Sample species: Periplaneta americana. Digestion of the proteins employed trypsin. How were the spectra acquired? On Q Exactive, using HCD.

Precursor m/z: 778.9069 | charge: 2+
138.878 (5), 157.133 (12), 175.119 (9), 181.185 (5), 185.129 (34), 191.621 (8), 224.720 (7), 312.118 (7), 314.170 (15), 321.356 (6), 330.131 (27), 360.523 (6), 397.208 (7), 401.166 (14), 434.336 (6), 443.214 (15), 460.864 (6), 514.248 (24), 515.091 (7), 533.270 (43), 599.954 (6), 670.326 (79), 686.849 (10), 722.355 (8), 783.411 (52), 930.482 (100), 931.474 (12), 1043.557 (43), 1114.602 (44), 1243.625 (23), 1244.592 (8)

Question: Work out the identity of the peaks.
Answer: 175.119 (y1), 533.270 (y5), 670.326 (y6), 783.411 (y7), 930.482 (y8), 1043.557 (y9), 1114.602 (y10), 1243.625 (y11), 686.849 (y12(2+)), 722.355 (y13(2+)), 185.129 (b2), 314.170 (b3), 443.214 (b4), 514.248 (b5), 157.133 (a2), 312.118 (int. AEE-H2O), 330.131 (int. AEE), 401.166 (int. AEEA)

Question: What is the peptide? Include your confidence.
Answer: LAEEALFIHGEATR
Match confidence: 99%

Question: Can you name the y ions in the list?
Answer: y1, y5, y6, y7, y8, y9, y10, y11, y12 and y13.

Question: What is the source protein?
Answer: Ferritin (ANN_18295, A0ABQ8SPC1), residues 129 to 142.